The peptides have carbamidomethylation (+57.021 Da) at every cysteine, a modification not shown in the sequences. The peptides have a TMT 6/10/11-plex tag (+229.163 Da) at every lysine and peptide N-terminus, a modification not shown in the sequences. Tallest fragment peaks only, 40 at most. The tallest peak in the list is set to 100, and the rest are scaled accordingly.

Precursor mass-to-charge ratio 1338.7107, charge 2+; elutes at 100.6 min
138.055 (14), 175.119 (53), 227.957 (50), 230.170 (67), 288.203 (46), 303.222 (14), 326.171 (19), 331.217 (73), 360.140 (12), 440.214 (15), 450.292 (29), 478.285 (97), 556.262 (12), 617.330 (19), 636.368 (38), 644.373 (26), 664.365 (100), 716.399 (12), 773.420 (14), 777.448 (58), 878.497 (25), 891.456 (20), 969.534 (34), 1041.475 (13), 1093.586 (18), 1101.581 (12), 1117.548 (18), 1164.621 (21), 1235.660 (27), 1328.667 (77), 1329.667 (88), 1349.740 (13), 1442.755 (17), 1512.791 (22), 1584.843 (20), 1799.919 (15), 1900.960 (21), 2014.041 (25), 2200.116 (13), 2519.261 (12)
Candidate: TFWLTTNAAIPMMPVENIEIR
P(correct): 0.99
Modified residues: only the fixed ones; Formula: C119[13C]4H195N28[15N]O33S2; Theoretical neutral mass: 2675.4018 Da; Share of listed intensity explained: 79%; Bond coverage: 14 of 20; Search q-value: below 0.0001
Explained peaks: 175.119 [y1], 230.170 [tag ion], 288.203 [y2], 303.222 [a1], 326.171 [internal PVE], 331.217 [b1], 360.140 [internal PMM], 440.214 [internal PVEN], 450.292 [a2], 478.285 [b2], 556.262 [internal PMMPV], 636.368 [a3], 644.373 [y5], 664.365 [b3], 773.420 [y6], 777.448 [b4], 878.497 [b5], 891.456 [y16-NH3²⁺], 969.534 [y8], 1093.586 [b7], 1164.621 [b8], 1235.660 [b9], 1328.667 [y11], 1329.667 [y11+i], 1512.791 [y13]

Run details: The sample under study is from Drosophila melanogaster. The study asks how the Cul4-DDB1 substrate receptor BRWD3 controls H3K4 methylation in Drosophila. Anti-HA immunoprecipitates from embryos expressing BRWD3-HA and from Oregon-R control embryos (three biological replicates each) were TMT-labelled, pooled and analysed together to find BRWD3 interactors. Sample details: material: embryos; time: 18-24 h after egg laying; extract: anti-HA immunoprecipitation; mixed conditions: BRWD3-HA IP and Oregon-R control IP, 3 replicates each. Proteolysis: trypsin. Instrument: Orbitrap Fusion; fragmentation: HCD.